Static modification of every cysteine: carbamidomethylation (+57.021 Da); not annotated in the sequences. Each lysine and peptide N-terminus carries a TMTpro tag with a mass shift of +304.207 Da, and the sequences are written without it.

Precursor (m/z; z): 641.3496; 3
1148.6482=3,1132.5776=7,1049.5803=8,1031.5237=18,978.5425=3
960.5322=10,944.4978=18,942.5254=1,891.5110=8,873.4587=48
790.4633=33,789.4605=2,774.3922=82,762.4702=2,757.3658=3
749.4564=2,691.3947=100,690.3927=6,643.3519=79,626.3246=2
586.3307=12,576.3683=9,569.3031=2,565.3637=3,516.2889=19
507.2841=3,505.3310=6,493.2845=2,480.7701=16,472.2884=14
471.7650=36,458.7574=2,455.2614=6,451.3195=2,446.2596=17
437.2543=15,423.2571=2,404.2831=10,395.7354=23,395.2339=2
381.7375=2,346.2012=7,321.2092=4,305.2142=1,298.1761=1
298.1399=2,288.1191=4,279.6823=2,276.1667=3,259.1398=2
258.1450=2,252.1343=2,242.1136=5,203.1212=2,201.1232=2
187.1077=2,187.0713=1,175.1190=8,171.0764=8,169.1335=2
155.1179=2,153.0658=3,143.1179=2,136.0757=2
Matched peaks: {"y1": 175.12, "y2": 276.17, "y4": 472.29, "y5": 586.33, "y6": 643.35, "y7": 774.39, "y8": 873.46, "y9": 944.50, "y10": 1031.52, "y11": 1132.58, "b1": 404.28, "b2": 505.33, "b3": 576.37, "b4": 691.39, "b5": 790.46, "b6": 891.51, "b7": 978.54, "b8": 1049.58, "b9": 1148.65, "y2-NH3": 259.14, "y4-NH3": 455.26, "y5-NH3": 569.30, "y6-NH3": 626.32, "y7-NH3": 757.37, "b7-H2O": 960.53, "a5": 762.47, "internal AD": 187.07, "internal VT": 201.12, "internal SAV": 258.15, "internal TAD": 288.12, "internal PVT": 298.18, "tag ion": 305.21}
ID: VTADVTSAVMGNPVTR [very strong, 99%]
Modifications: only the fixed ones | Formula: C75[13C]7H141N21[15N]2O27S | Mass error: +0.3 ppm | Share of listed intensity explained: 72% | Bond coverage: 14 of 15 | Source protein: SCY1-like protein 2 (Scyl2, Q8CFE4) | Species: Mus musculus

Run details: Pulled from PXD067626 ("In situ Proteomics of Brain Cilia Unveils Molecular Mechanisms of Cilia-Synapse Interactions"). In terms of species, the sample is from Mus musculus. The sample: extract: streptavidin-enriched biotinylated proteins; fraction: fraction 8. Digestion was done with trypsin. Fragmentation: HCD.